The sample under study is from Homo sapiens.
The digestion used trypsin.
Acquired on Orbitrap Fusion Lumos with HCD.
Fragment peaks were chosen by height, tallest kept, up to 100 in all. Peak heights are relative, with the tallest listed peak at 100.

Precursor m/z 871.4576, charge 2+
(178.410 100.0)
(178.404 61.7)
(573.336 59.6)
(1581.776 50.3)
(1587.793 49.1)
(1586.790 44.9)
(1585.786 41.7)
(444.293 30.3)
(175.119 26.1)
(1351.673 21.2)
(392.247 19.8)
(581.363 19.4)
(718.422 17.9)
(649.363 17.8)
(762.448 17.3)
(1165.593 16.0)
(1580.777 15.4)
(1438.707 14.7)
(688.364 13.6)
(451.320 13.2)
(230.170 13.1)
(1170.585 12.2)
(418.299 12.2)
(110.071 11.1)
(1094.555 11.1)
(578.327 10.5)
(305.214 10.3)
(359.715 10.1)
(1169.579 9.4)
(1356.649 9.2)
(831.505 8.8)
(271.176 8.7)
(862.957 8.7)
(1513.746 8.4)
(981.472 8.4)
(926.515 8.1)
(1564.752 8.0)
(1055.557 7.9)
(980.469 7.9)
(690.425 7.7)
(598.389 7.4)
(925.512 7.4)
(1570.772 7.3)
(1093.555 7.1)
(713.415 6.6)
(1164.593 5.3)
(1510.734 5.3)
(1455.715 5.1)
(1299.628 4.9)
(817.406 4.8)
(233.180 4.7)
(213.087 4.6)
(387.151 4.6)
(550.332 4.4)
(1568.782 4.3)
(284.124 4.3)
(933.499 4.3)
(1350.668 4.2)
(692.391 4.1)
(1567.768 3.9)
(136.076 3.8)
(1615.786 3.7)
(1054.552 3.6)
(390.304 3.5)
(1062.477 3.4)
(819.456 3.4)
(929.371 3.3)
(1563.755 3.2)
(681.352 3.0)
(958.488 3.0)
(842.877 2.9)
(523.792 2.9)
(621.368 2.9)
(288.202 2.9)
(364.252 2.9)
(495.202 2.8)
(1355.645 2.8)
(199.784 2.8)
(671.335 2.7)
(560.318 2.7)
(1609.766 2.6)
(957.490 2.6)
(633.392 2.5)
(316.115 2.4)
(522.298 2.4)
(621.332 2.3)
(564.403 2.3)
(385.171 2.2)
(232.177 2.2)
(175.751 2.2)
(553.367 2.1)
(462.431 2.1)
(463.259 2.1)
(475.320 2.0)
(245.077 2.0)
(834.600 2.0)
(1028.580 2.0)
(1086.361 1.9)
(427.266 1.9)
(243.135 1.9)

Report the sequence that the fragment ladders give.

Precursor (2+) at m/z 871.4576: neutral mass 1740.901 Da.

From the C-terminus, the y series, with water plus one proton (19.018) as its origin:
y1 175.119: +156.101 = R
y2 288.202: +113.083 = L/I
y? 444.293: +156.091 = a gap (could be R, or G + V, in either order)
y? 573.336: +129.043 = E
y? 688.364: +115.028 = D
y? 817.406: +129.042 = E
y? 980.469: +163.063 = Y
y? 1093.555: +113.086 = L/I
y? 1164.593: +71.038 = A
y? 1350.668: +186.075 = W
Gap between the last y ion and the whole peptide (MH+): 391.24 = S with the terminal +304.21

The b ladder begins at 1.007 (a proton) and is read from the N-terminus:
b1 392.247: +391.240 = S with the terminal +304.21
b2 578.327: +186.080 = W
b3 649.363: +71.036 = A
b4 762.448: +113.085 = L/I
b5 925.512: +163.064 = Y
b6 1054.552: +129.040 = E
b7 1169.579: +115.027 = D
b? 1355.645: +186.066 = a gap (could be W, or A + D, or E + G, in either order)
From: last b ion; to: whole peptide (MH+ - H2O); difference: 368.25 = an open gap

Joining the ladders at b 1355.645 and y 444.293: 57.02 = G
Joining the ladders at b 1355.645 and y 288.202: 99.07 = V

The spectrum is assigned to [+304.2071]-SWALYEDEGVIR, calculated mass 1740.901 Da. The steps do not tell L from I, so the letters chosen there are not shown by the ladders.

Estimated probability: 99%
What each peak is: y1 175.119; y2 288.202; y4 444.293; y5 573.336; y6 688.364; y7 817.406; y8 980.469; y9 1093.555; y10 1164.593; y11 1350.668; b1 392.247; b2 578.327; b3 649.363; b4 762.448; b5 925.512; b6 1054.552; b7 1169.579; b9 1355.645; y2-17 271.176; y4-17 427.266; y6-17 671.335; b2-18 560.318; a1 364.252; a2 550.332; a3 621.368; immonium Y 136.076; whole tag 305.214; b5 13C 926.515; y8 13C 981.472; b7 13C 1170.585